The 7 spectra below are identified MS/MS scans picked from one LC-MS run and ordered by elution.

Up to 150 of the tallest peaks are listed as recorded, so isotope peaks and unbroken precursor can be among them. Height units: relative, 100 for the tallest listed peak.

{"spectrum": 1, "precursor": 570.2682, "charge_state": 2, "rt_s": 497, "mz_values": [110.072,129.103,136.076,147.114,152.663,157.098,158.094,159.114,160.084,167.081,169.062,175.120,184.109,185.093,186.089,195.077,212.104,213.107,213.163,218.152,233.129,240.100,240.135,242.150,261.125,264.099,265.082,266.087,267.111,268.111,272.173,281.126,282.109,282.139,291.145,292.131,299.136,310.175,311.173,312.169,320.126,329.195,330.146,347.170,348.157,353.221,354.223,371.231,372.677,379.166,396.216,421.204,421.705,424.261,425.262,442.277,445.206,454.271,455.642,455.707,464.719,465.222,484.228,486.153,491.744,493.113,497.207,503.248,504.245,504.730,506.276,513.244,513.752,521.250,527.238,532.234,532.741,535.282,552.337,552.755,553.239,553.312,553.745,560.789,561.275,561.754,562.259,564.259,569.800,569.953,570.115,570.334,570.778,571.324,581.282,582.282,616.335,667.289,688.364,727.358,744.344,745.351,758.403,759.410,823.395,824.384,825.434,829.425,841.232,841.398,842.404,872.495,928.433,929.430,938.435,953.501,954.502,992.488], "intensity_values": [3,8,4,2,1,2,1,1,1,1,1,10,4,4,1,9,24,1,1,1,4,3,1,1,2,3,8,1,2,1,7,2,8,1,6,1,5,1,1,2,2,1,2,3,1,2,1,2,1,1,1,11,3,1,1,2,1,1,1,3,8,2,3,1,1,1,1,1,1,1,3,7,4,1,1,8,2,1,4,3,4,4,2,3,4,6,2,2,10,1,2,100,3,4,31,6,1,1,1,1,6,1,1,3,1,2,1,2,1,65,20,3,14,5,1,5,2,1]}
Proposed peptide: NPSPYPHGDR
Match probability: 99%
Annotation: 110.072 imm. H; 136.076 imm. Y; 157.098 int. PS-28; 158.094 y1-17; 167.081 int. PS-18; 175.120 y1; 184.109 a2; 185.093 int. PS; 195.077 b2-17; 212.104 b2; 213.107 b2 M+1; 233.129 int. PY-28; 261.125 int. PY; 281.126 b3-18; 282.109 b3-17; 282.139 y5-18(2+); 291.145 y5(2+); 299.136 b3; 330.146 y3-17; 347.170 y3; 348.157 int. SPY; 372.677 y6(2+); 379.166 b4-17; 421.204 y7(2+); 421.705 y7(2+) M+1; 445.206 int. PSPY; 464.719 y8(2+); 465.222 y8(2+) M+1; 484.228 y4; 504.245 y9-18(2+); 504.730 y9-17(2+); 513.244 y9(2+); 561.754 parent-17(2+); 562.259 parent-17(2+) M+1; 564.259 y5-17; 581.282 y5; 582.282 y5 M+1; 667.289 int. PYPHGD; 744.344 y6; 745.351 y6 M+1; 823.395 y7-18; 841.398 y7; 842.404 y7 M+1; 928.433 y8; 929.430 y8 M+1

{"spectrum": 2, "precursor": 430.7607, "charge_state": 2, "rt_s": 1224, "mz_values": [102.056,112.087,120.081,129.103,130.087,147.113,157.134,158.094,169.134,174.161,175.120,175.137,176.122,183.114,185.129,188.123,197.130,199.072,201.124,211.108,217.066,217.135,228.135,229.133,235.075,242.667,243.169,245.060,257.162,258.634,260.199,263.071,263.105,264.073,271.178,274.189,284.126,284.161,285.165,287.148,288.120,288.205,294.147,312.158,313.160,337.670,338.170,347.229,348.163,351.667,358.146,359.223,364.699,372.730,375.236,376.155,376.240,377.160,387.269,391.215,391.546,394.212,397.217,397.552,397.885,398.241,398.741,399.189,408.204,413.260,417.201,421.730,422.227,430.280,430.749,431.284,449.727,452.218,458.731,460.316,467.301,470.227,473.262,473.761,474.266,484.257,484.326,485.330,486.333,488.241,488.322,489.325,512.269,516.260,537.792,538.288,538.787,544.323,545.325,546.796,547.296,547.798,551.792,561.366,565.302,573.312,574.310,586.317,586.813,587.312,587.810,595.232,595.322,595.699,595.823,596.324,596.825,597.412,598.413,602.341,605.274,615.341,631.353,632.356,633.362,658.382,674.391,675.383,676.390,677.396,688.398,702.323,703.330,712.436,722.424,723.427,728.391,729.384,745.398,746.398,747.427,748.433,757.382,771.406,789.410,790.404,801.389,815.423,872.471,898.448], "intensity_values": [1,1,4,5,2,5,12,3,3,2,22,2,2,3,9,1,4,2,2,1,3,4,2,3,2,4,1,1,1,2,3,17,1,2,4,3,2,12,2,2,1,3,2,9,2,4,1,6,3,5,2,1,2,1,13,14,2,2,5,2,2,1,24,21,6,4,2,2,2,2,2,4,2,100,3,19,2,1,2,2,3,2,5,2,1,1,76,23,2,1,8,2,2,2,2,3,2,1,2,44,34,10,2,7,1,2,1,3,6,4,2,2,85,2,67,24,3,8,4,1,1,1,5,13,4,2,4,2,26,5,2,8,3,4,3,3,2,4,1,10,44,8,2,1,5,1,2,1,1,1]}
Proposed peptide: IADTLSLK
Match probability: 99%
Annotation: 129.103 y1-18; 130.087 y1-17; 147.113 y1; 157.134 a2; 185.129 b2; 260.199 y2; 347.229 y3; 460.316 y4; 561.366 y5; 658.382 y6-18; 676.390 y6; 677.396 y6 M+1; 747.427 y7; 748.433 y7 M+1
Probably co-isolated: VPFRDGELTVR [z=3] - 175.120 y1; 197.130 b2; 274.189 y2; 375.236 y3; 488.322 y4; 789.410 y7; 801.389 b7

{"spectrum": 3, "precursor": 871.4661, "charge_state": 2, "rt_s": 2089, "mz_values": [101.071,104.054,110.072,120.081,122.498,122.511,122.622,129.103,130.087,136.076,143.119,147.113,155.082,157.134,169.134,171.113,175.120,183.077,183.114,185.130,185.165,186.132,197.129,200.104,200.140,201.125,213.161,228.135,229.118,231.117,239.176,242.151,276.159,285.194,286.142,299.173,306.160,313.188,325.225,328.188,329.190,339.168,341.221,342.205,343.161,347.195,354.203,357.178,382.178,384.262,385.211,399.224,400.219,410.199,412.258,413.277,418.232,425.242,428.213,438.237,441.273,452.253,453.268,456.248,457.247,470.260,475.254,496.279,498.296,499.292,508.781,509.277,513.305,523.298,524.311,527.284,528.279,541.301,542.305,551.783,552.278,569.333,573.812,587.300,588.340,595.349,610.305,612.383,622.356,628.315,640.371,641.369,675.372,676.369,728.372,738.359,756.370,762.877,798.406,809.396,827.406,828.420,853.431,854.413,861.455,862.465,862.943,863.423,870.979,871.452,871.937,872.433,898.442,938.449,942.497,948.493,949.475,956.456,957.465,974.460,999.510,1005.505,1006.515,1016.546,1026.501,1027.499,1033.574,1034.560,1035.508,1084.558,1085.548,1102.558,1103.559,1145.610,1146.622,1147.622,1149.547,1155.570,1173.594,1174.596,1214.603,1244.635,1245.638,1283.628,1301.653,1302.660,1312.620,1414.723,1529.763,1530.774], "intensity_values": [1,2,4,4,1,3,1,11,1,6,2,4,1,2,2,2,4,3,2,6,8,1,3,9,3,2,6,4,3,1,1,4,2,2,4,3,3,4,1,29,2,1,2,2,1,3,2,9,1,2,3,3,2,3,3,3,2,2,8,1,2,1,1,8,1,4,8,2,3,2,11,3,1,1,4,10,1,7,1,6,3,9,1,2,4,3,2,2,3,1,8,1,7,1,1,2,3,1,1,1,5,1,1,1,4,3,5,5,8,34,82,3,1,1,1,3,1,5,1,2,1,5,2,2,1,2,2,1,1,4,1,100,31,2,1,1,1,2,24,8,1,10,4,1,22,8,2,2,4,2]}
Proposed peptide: VLDLGAAPGSWSLGAAEK
Match probability: 99%
Annotation: 129.103 y1-18; 130.087 y1-17; 143.119 int. LG-28; 147.113 y1; 155.082 int. PG; 171.113 int. LG; 183.114 int. SL-18; 185.165 a2; 200.104 int. GAA; 201.125 int. SL; 213.161 b2; 229.118 int. LD; 242.151 int. LGA; 276.159 y2; 286.142 int. DLG; 313.188 int. LGAA; 328.188 b3; 329.190 b3 M+1; 342.205 int. LDL; 347.195 y3; 357.178 int. DLGA; 399.224 int. LDLG; 400.219 y4-18; 413.277 a4; 418.232 y4; 441.273 b4; 475.254 y5; 498.296 b5; 551.783 y11(2+); 569.333 b6; 587.300 y12(2+); 588.340 y6; 622.356 b7-18; 628.315 int. PGSWSL; 640.371 b7; 641.369 b7 M+1; 675.372 y7; 861.455 y8; 862.465 y8 M+1; 862.943 parent-17(2+); 948.493 y9; 1005.505 y10; 1006.515 y10 M+1; 1102.558 y11; 1103.559 y11 M+1; 1173.594 y12; 1174.596 y12 M+1; 1244.635 y13; 1245.638 y13 M+1; 1301.653 y14; 1302.660 y14 M+1; 1529.763 y16; 1530.774 y16 M+1

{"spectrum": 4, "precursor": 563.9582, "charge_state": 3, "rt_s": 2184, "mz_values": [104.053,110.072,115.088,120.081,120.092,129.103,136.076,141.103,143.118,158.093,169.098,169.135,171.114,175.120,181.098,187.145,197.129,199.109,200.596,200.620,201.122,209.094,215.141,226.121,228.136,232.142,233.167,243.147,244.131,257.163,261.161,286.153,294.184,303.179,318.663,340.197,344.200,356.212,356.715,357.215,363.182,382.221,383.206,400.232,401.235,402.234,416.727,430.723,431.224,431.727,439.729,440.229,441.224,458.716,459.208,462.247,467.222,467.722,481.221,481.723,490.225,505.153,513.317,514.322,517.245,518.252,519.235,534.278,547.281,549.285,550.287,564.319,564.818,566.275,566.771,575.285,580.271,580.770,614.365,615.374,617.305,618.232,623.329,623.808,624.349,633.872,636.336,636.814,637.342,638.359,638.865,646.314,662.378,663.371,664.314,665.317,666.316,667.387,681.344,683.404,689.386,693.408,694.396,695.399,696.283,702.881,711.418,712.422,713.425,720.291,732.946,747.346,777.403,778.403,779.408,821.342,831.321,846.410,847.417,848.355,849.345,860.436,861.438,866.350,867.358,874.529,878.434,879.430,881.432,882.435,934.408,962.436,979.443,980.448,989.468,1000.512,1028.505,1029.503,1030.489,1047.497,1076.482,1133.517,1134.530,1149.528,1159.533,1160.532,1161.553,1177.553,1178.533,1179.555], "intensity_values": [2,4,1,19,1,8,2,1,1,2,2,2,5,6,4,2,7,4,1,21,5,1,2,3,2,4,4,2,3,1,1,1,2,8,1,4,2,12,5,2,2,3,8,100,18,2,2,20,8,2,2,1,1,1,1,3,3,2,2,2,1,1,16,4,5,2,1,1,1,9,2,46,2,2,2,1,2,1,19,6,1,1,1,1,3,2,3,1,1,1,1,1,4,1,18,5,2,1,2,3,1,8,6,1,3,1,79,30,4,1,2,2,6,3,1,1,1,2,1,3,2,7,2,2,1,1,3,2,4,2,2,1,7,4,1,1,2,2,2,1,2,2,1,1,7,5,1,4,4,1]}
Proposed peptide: GPRPIDMGGFLSVMGR
Match probability: 90%
Annotation: 104.053 imm. M; 120.081 imm. F; 158.093 y1-17; 175.120 y1; 232.142 y2; 261.161 b5(2+); 363.182 y3; 441.224 b9(2+); 462.247 y4; 549.285 y5; 550.287 y5 M+1; 662.378 y6; 681.344 y13-18(2+); 881.432 b9; 882.435 b9 M+1; 1000.512 a10; 1028.505 b10; 1029.503 b10 M+1

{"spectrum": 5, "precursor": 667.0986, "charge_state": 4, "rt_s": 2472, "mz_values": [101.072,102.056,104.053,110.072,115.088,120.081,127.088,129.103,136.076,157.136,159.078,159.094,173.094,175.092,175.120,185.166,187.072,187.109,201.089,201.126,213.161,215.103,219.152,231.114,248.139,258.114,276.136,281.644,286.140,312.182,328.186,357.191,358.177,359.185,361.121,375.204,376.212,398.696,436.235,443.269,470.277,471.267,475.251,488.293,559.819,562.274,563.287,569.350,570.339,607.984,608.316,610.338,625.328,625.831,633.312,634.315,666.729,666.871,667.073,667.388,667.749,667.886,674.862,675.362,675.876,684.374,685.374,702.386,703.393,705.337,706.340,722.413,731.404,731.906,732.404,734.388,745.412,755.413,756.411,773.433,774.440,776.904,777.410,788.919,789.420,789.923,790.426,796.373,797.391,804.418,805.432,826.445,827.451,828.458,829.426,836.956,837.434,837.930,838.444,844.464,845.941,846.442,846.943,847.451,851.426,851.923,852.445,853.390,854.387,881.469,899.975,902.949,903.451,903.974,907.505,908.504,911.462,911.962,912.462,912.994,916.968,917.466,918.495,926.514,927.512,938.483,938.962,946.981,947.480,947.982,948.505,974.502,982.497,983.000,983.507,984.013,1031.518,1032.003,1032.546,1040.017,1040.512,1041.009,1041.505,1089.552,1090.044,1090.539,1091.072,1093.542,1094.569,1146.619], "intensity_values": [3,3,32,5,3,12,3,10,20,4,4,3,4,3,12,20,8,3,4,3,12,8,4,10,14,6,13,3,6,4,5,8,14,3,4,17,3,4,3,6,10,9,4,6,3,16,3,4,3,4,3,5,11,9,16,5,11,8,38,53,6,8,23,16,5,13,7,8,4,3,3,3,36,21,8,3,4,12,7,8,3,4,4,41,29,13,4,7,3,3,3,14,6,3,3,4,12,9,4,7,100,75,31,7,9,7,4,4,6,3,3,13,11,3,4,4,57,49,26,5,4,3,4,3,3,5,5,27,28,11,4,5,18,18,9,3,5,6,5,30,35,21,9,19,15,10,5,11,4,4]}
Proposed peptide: QFVIVDAAMNDLVRPSLYASYHR
Match probability: 99%
Annotation: 101.072 a1; 104.053 imm. M; 110.072 imm. H; 120.081 imm. F; 136.076 imm. Y; 159.078 int. AS; 175.120 y1; 185.166 int. VI-28; 187.072 int. DA; 187.109 int. VD-28; 201.126 int. SL; 213.161 int. VI; 215.103 int. VD; 248.139 a2; 276.136 b2; 281.644 y4(2+); 286.140 int. VDA; 312.182 y2; 328.186 int. IVD; 357.191 b3-18; 358.177 b3-17; 361.121 int. MND; 375.204 b3; 398.696 y6(2+); 470.277 b4-18; 471.267 b4-17; 475.251 y3; 488.293 b4; 562.274 y4; 569.350 b5-18; 570.339 b5-17; 607.984 y15(3+); 608.316 y15(3+) M+1; 625.328 y10(2+); 625.831 y10(2+) M+1; 633.312 y5; 634.315 y5 M+1; 674.862 y11(2+); 675.362 y11(2+) M+1; 684.374 b6-18; 685.374 b6-18 M+1; 702.386 b6; 703.393 b6 M+1; 722.413 y12-18(2+); 731.404 y12(2+); 731.906 y12(2+) M+1; 732.404 y12(2+) M+2; 755.413 b7-18; 756.411 b7-18 M+1; 773.433 b7; 774.440 b7 M+1; 788.919 y13(2+); 789.420 y13(2+) M+1; 789.923 y13(2+) M+2; 790.426 y13(2+) M+3; 796.373 y6; 826.445 b8-18; 827.451 b8-18 M+1; 828.458 b8-18 M+2; 837.434 y14-17(2+); 837.930 y14-17(2+) M+1; 844.464 b8; 845.941 y14(2+); 846.442 y14(2+) M+1; 846.943 y14(2+) M+2; 847.451 y14(2+) M+3; 902.949 y15-17(2+); 903.451 y15-17(2+) M+1; 911.462 y15(2+); 911.962 y15(2+) M+1; 912.462 y15(2+) M+2; 926.514 b17-18(2+); 938.483 y16-17(2+); 946.981 y16(2+); 947.480 y16(2+) M+1; 947.982 y16(2+) M+2; 982.497 y17(2+); 983.000 y17(2+) M+1; 983.507 y17(2+) M+2; 984.013 y17(2+) M+3; 1031.518 y18-17(2+); 1040.017 y18(2+); 1040.512 y18(2+) M+1; 1041.009 y18(2+) M+2; 1041.505 y18(2+) M+3; 1089.552 b10; 1093.542 y9

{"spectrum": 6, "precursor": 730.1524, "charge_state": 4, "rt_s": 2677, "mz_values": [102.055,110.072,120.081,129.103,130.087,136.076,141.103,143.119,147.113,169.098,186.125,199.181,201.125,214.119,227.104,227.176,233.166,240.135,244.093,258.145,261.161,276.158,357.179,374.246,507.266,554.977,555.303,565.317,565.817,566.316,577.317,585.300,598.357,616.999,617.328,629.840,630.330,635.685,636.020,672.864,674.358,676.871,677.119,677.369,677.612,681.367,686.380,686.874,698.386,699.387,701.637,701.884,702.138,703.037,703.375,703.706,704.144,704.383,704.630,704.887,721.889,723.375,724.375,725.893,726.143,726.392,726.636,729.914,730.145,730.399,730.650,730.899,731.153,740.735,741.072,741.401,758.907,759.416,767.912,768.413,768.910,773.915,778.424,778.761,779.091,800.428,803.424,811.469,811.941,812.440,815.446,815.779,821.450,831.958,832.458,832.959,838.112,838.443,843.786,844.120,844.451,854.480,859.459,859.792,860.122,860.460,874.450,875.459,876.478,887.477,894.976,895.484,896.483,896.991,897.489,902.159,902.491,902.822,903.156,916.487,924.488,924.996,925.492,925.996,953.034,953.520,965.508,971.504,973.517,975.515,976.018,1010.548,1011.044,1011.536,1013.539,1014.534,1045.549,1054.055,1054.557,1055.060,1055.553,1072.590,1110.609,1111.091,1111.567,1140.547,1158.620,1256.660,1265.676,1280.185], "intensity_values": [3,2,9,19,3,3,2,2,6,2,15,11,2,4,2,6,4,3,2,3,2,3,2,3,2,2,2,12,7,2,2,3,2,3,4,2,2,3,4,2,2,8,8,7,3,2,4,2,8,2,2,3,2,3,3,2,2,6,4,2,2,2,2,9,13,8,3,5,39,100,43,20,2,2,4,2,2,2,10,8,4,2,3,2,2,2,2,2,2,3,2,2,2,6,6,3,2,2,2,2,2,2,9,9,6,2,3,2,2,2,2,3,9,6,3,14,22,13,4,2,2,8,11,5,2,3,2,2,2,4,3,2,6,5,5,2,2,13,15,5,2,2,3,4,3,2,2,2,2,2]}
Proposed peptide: NVKDQLISDIEKYLEVRAPETSIEK
Match probability: 99%
Annotation: 102.055 imm. E; 129.103 y1-18; 130.087 y1-17; 136.076 imm. Y; 141.103 int. AP-28; 147.113 y1; 169.098 int. AP; 186.125 a2; 201.125 int. IS; 214.119 b2; 227.104 int. PE; 244.093 int. DQ; 258.145 y2-18; 276.158 y2; 357.179 int. DQL; 507.266 b9(2+); 554.977 y14(3+); 555.303 b10-17(2+); 565.317 y10(2+); 565.817 y10(2+) M+1; 566.316 y10(2+) M+2; 577.317 y5; 585.300 b5; 629.840 y11(2+); 635.685 y16(3+); 636.020 y16(3+) M+1; 676.871 y23(4+); 677.119 y23(4+) M+1; 677.369 y23(4+) M+2; 681.367 b6-17; 686.380 y12(2+); 698.386 b6; 699.387 b6 M+1; 701.637 y24(4+); 701.884 y24(4+) M+1; 702.138 y24(4+) M+2; 703.037 y18(3+); 703.375 y18(3+) M+1; 703.706 y18(3+) M+2; 725.893 parent-17(4+); 726.143 parent-17(4+) M+1; 726.392 parent-17(4+) M+2; 730.145 parent(4+); 730.399 parent(4+) M+1; 730.650 parent(4+) M+2; 730.899 parent(4+) M+3; 740.735 y19(3+); 741.072 y19(3+) M+1; 741.401 y19(3+) M+2; 758.907 y13-18(2+); 767.912 y13(2+); 768.413 y13(2+) M+1; 768.910 y13(2+) M+2; 773.915 b13(2+); 778.424 y20(3+); 778.761 y20(3+) M+1; 779.091 y20(3+) M+2; 803.424 y7; 811.469 b7; 821.450 b14-18(2+); 831.958 y14(2+); 832.458 y14(2+) M+1; 832.959 y14(2+) M+2; 843.786 b22(3+); 844.120 b22(3+) M+1; 844.451 b22(3+) M+2; 859.459 y22(3+); 859.792 y22(3+) M+1; 860.122 y22(3+) M+2; 860.460 y22(3+) M+3; 874.450 y8; 875.459 y8 M+1; 887.477 y15-18(2+); 894.976 b15(2+); 895.484 b15(2+) M+1; 896.483 y15(2+); 896.991 y15(2+) M+1; 897.489 y15(2+) M+2; 902.159 y23(3+); 902.491 y23(3+) M+1; 902.822 y23(3+) M+2; 903.156 y23(3+) M+3; 924.488 b24(3+); 953.034 y16(2+); 1010.548 y17(2+); 1011.044 y17(2+) M+1; 1013.539 b9; 1014.534 b9 M+1; 1045.549 y18-17(2+); 1054.055 y18(2+); 1054.557 y18(2+) M+1; 1055.060 y18(2+) M+2; 1055.553 y18(2+) M+3; 1110.609 y19(2+); 1158.620 y20-17(2+); 1256.660 b22-17(2+); 1280.185 y22-17(2+)
Probably co-isolated: LLFLSYPHNPTTELATPEFFQKVVDFAKEHK [z=5] - 227.176 b2; 374.246 b3; 759.416 y6; 973.517 y8; 1072.590 y9

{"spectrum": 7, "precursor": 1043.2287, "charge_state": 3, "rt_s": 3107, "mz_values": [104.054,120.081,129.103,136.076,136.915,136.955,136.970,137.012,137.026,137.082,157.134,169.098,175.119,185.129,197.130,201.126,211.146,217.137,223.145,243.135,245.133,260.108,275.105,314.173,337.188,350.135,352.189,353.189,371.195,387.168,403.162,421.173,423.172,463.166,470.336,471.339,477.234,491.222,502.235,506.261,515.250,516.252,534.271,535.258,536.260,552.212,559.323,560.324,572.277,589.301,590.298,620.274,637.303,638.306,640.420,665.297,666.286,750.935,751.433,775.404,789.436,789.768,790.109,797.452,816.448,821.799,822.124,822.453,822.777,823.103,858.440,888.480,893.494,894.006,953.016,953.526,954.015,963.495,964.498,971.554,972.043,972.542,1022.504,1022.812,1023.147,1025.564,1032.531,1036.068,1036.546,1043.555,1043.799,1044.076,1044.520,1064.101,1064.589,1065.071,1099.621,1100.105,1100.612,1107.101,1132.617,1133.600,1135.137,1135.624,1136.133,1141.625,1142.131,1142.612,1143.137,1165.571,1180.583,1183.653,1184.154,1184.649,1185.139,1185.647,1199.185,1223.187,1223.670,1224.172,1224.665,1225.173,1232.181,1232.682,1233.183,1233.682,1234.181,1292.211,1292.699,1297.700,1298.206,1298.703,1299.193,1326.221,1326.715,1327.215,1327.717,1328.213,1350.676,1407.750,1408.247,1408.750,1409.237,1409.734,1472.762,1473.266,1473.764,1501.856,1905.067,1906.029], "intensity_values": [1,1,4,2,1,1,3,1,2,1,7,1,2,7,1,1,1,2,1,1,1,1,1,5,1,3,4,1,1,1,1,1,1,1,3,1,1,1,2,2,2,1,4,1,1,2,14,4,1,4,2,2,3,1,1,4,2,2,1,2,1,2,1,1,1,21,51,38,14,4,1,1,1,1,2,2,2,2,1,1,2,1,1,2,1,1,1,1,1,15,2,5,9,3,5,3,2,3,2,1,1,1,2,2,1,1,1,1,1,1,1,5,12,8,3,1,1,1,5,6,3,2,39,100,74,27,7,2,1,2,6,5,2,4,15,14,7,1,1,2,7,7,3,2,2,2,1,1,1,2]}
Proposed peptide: ALEYGMPPAAGQGVGIDRLVMLLTDSPSIR
Match probability: 90%
Annotation: 104.054 imm. M; 136.076 imm. Y; 157.134 a2; 175.119 y1; 185.129 b2; 314.173 b3; 337.188 int. PPAA; 350.135 int. EYG; 477.234 b4; 559.323 y5; 560.324 y5 M+1; 637.303 a6; 638.306 a6 M+1; 665.297 b6; 750.935 y13(2+); 751.433 y13(2+) M+1; 775.404 y7; 888.480 y8; 893.494 y16(2+); 971.554 y18(2+); 1064.101 y20(2+); 1099.621 y21(2+); 1132.617 y10; 1135.137 y22(2+); 1183.653 y23(2+); 1184.154 y23(2+) M+1; 1184.649 y23(2+) M+2; 1223.187 y24-18(2+); 1223.670 y24-17(2+); 1224.172 y24-17(2+) M+1; 1224.665 y24-17(2+) M+2; 1225.173 y24-17(2+) M+3; 1232.181 y24(2+); 1232.682 y24(2+) M+1; 1233.183 y24(2+) M+2; 1233.682 y24(2+) M+3; 1297.700 y25(2+); 1298.206 y25(2+) M+1; 1298.703 y25(2+) M+2; 1299.193 y25(2+) M+3; 1326.221 y26(2+); 1407.750 y27(2+); 1408.247 y27(2+) M+1; 1408.750 y27(2+) M+2

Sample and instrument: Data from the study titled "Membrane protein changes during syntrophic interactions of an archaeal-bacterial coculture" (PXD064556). Species listed for the study: Nitratidesulfovibrio vulgaris str. Hildenborough and Methanococcus maripaludis S2. Recorded for this sample: material: whole cells; medium: CCMA medium, anaerobic, 37 °C; time: stationary phase. Digestion protease: trypsin. The instrument was Orbitrap Exploris 480, and the fragmentation method was HCD.